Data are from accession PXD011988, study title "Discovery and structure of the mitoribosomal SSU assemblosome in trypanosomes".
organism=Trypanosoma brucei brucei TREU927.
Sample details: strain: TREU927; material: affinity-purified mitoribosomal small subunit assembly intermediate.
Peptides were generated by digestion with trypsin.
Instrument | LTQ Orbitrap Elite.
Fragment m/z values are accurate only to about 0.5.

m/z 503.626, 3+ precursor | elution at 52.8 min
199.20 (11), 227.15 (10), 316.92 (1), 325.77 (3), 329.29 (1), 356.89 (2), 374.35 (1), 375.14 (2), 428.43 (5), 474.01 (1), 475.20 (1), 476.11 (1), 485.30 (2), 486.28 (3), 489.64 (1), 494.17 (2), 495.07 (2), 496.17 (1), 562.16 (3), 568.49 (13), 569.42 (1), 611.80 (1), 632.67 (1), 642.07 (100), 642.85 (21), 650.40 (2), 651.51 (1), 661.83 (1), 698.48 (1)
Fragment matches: y(6) 650.40, y(6) 2+ 325.77, y(10) 2+ 568.49, y(11) 2+ 642.07, y(11) 3+ 428.43, b(2) 227.15, a(2) 199.20
Hits: {"LIFPLQFPPATHK": "90%"}
Modified residues: none
Molecular formula: C75H113N17O16
Monoisotopic mass: 1507.8551 Da
Matched intensity: 74%
Cleavages seen: 3 of 12
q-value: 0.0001
Taxon: Trypanosoma brucei
Observed mass: 1507.856 Da